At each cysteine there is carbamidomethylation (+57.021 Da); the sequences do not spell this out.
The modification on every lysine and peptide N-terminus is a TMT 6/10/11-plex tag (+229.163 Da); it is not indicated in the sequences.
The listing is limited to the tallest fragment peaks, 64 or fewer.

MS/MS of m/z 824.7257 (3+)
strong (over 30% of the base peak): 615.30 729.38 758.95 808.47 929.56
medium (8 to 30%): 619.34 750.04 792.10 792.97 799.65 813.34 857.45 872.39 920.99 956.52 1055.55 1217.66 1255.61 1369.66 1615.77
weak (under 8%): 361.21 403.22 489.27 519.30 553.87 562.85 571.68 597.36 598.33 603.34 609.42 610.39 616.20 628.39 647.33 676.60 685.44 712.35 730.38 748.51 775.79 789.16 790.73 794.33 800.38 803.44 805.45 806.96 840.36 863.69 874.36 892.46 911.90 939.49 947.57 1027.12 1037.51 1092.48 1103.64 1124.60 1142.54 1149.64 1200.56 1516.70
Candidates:
1) QDSSTGSYSINFVQNPN[Deamidated]NNR (possible, 40%)
2) QDSSTGSYSINFVQNPNN[Deamidated]NR (unlikely, 35%)
3) QDSSTGSYSINFVQNPNNN[Deamidated]R (unlikely, 20%)
Same sequence; the site is what is uncertain.
Source protein: Tetratricopeptide repeat protein 1 (TTC1, Q99614)
Protein positions: 273-292
Organism: Homo sapiens
Neutral mass: 2471.155 Da
Assigned peaks for the leading candidate:
* 758.95 = b12++
* 615.30 = y5+
* 929.56 = b15++
* 729.38 = y6+
* 808.47 = b13++
* 857.45 = y7+
* 1255.61 = b10+
* 1055.55 = b8+
* 956.52 = y8+
* 799.65 = b13-H2O++
* 619.34 = a4+ or b10-H2O++
* 872.39 = b14++
* 1217.66 = y10+
* 750.04 = b12-H2O++
* 1615.77 = b13+
* 1369.66 = b11+
* 598.33 = y5-NH3+
* 840.36 = y7-NH3+
* 712.35 = y6-NH3+
* 892.46 = b7+
* 1142.54 = b9+
* 403.22 = y3+
* 1516.70 = b12+
* 1149.64 = b19++
* 748.51 = b5+
* 616.20 = y5+ M+1
* 1103.64 = y9+
* 685.44 = b11++
* 1124.60 = b9-H2O+
* 805.45 = b6+
* 647.33 = b4+
* 1037.51 = b8-H2O+
* 597.36 = y5-H2O+
* 939.49 = y8-NH3+
* 609.42 = y10++
* 628.39 = b10++
* 1200.56 = y10-NH3+
* 874.36 = b7-H2O+
* 1092.48 = b18++

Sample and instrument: The specimen is from Homo sapiens. Sample details: run type: fraction series; strain: Jurkat; material: cells; health: T-cell acute lymphoblastic leukemia cell line; time: 4 hours; tmt channels: vehicle (DMSO) x3, ALV1 1 µM, ALV2 1 µM; fraction: 9. The proteins were cleaved with trypsin. Fragment spectra were generated by CID and measured on Orbitrap Fusion Lumos. Fragment tolerance: 0.5 m/z.